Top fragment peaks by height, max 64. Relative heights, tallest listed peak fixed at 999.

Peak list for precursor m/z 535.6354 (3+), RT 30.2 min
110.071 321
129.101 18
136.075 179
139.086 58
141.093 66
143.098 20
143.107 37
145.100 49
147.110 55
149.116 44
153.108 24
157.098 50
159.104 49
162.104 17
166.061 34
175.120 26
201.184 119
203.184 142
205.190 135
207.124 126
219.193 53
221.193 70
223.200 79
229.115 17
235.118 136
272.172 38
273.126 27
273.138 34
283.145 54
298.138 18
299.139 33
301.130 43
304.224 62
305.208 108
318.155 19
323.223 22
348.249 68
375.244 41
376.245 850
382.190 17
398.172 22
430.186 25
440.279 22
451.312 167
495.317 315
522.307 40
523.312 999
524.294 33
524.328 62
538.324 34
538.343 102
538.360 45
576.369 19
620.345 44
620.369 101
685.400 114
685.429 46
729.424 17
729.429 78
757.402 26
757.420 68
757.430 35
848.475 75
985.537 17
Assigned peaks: 110.071 (Imm-H) | 136.075 (Imm-Y) | 207.124 (PH-CO internal) | 235.118 (PH internal) | 305.208 (intact tag) | 348.249 (a1) | 376.245 (b1) | 451.312 (y1) | 495.317 (a2) | 523.312 (b2) | 538.343 (y2) | 620.369 (b3) | 685.429 (y3) | 729.429 (a4) | 757.430 (b4) | 848.475 (y4) | 985.537 (y5)
Candidates, best first:
- [iTRAQ8plex]-AFPHYFSK[iTRAQ8plex] (0.99)
Modified residues: an iTRAQ 8-plex tag on the N-terminus and an iTRAQ 8-plex tag on K8
Molecular formula: C64[13C]14H113N17[15N]2O17
Calculated mass: 1603.8972 Da
Backbone bonds with an ion: 7 of 7
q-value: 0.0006
Species: Felis catus
Residues the ladder does not order: none

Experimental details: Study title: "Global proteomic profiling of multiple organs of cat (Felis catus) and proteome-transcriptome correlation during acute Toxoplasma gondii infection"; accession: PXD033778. The sample derives from Felis catus. The digest was prepared with trypsin. What were the spectra measured on? TripleTOF 5600.